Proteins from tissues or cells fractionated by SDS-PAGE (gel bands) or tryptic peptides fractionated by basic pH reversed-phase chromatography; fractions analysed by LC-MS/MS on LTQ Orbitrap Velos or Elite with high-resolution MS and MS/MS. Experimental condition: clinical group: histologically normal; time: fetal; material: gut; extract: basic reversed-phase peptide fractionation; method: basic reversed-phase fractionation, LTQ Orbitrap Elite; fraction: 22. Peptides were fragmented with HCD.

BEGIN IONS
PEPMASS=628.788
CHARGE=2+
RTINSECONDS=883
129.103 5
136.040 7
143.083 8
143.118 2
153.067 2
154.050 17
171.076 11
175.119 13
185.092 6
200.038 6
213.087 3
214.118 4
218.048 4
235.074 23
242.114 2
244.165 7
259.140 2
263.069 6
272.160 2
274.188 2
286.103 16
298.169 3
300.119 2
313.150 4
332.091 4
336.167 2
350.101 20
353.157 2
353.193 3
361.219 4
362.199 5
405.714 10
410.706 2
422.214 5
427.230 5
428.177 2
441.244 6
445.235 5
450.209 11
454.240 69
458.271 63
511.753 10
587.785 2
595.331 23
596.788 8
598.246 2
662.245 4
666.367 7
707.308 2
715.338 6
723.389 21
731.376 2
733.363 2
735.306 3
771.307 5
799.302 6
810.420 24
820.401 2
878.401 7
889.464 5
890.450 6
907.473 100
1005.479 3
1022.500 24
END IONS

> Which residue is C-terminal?
R, that is, arginine.

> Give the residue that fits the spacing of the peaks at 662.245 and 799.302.
They sit 137.057 apart, and that matches histidine (H) (residue mass 137.059).

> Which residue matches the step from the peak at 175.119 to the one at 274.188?
A gap of 99.069 fits valine (V), residue mass 99.068.

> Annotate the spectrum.
175.119 [y1]; 274.188 [y2]; 361.219 [y3]; 458.271 [y4]; 595.331 [y5]; 666.367 [y6]; 723.389 [y7]; 362.199 [y7++]; 810.420 [y8]; 405.714 [y8++]; 907.473 [y9]; 454.240 [y9++]; 1022.500 [y10]; 511.753 [y10++]; 235.074 [b2]; 350.101 [b3]; 662.245 [b7]; 799.302 [b8]; 441.244 [y4-NH3]; 353.193 [y7-H2O++]; 889.464 [y9-H2O]; 890.450 [y9-NH3]; 445.235 [y9-H2O++]; 1005.479 [y10-NH3]; 171.076 [b2-CH4SO]; 286.103 [b3-CH4SO]; 332.091 [b3-H2O]; 598.246 [b7-CH4SO]; 735.306 [b8-CH4SO]; 771.307 [a8]; 596.788 [parent-CH4SO++]; 185.092 [internal PS]; 213.087 [internal DP]; 242.114 [internal PSG]; 263.069 [internal M[Oxidation]D]; 300.119 [internal DPS]; 313.150 [internal PSGA]; 353.157 [internal SGAH]; 450.209 [internal PSGAH]

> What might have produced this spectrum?
  SM[Oxidation]DPSGAHPSVR, near certain, 99%

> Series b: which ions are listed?
b2, b3, b7 and b8.

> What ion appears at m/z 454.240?
m/z 454.240: y9++, the last 9 residues (PSGAHPSVR), charge 2+.

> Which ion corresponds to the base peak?
Assignment for m/z 907.473: y9, i.e. the last 9 residues (PSGAHPSVR), charge 1+.

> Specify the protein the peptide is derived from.
KH domain-containing, RNA-binding, signal transduction-associated protein 1 (KHDRBS1, Q07666), residues 20 to 31.